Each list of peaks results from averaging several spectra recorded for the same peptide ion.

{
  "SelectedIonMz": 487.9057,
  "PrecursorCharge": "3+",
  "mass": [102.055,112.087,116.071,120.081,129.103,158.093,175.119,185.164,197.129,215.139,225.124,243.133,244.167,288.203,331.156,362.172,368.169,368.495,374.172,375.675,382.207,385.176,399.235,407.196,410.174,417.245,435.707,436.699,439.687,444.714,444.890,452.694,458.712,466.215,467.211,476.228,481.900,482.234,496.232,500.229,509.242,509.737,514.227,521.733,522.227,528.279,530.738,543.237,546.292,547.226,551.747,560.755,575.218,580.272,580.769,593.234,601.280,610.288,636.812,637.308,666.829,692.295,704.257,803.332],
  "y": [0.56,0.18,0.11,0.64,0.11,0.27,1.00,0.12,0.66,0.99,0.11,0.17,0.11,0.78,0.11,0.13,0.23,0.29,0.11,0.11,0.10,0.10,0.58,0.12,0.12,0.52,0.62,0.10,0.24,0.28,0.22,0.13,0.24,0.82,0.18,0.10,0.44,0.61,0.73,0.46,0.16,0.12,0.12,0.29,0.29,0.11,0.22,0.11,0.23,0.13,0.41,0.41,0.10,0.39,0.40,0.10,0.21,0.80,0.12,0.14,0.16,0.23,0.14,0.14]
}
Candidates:
#1 ELVELFFEEIR + a potassium ion in place of a proton (+37.956 Da) (site open) [99%]
Source protein: Integration host factor subunit alpha (ihfA, P0A6X7)
Taxon: Escherichia coli
Marked peaks: 175.119 (y1 +R), 288.203 (y2 +I), 417.245 (y3 +E), 546.292 (y4 +E), 560.755 (y8++), 374.172 (y8+++), 610.288 (y9++ +V), 407.196 (y9+++), 666.829 (y10++ +L), 444.890 (y10+++), 243.133 (b2 +EL), 158.093 (y1-NH3), 399.235 (y3-H2O), 528.279 (y4-H2O), 551.747 (y8-H2O++), 601.280 (y9-H2O++), 225.124 (b2-H2O), 102.055 (a1), 215.139 (a2), 481.900 (precursor-H2O+++), 482.234 (precursor-NH3+++), 575.218 (internal E(+37.96)LFF), 112.087 (imm. R-NH3), 120.081 (imm. F)

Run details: The sample derives from Escherichia coli. Fragmented using HCD.